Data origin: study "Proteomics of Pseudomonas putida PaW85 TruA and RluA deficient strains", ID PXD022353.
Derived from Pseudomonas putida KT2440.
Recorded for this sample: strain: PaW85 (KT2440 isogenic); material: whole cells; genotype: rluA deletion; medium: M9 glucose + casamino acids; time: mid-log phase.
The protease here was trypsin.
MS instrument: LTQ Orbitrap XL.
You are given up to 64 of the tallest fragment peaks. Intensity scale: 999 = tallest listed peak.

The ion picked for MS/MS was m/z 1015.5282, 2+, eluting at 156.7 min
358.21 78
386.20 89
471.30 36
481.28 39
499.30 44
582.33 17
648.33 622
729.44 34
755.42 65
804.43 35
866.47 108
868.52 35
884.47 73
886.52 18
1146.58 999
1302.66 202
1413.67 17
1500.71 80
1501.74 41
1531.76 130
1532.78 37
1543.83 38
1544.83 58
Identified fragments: 648.33 y6 | 804.43 y8 +GV | 1146.58 y12 | 1302.66 y14 +GV | 1531.76 y16 +TQ | 386.20 b5 | 499.30 b6 +L | 884.47 b10 | 481.28 b6-H2O | 582.33 b7-H2O | 866.47 b10-H2O | 1532.78 b18-H2O | 358.21 a5 | 471.30 a6
First choice: AGSGLLTQGVPSSAGVPADFAK
Assignment confidence: 0.90
Theoretical neutral mass: 2029.0480 Da; Mass error: -3.0 ppm; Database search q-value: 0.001; Protein: Glutamate-1-semialdehyde 2,1-aminomutase (hemL, Q88DP0); Protein positions: 153-174; Organism: Pseudomonas putida; Neutral mass: 2029.042 Da